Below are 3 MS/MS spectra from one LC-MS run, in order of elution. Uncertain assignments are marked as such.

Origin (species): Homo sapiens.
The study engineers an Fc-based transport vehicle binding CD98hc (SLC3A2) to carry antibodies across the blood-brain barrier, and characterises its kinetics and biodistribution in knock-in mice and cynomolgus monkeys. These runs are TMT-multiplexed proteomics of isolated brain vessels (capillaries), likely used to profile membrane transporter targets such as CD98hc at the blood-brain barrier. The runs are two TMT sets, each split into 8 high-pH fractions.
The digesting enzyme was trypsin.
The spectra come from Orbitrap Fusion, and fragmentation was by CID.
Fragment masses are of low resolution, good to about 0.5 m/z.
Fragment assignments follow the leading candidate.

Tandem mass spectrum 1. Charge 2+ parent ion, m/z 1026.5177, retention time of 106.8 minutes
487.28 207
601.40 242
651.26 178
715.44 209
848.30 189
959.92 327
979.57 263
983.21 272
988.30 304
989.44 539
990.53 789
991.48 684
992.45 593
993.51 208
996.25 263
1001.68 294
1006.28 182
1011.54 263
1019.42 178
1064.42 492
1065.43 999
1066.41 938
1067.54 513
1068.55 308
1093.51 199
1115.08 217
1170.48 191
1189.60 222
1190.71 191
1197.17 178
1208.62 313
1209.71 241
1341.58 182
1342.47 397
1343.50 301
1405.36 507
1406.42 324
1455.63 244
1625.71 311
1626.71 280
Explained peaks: no ion series assigned
First choice: unidentified

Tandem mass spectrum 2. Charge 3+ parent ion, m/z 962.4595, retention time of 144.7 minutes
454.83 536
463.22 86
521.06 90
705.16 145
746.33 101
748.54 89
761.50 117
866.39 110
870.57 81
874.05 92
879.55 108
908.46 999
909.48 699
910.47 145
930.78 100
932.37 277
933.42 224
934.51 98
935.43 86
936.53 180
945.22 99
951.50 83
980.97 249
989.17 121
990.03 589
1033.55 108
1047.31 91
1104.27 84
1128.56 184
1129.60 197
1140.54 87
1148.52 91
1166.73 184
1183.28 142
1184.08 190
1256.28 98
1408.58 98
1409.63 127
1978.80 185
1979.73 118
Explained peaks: no ion series assigned
First choice: unidentified

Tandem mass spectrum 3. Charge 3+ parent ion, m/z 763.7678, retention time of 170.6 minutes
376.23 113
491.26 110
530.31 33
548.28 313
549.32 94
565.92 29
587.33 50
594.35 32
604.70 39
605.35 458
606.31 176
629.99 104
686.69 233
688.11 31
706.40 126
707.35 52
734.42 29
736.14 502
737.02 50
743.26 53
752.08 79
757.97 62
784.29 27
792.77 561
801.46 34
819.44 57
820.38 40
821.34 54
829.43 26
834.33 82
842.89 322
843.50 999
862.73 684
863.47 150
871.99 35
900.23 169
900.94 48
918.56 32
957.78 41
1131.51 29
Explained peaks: no ion series assigned
First choice: unknown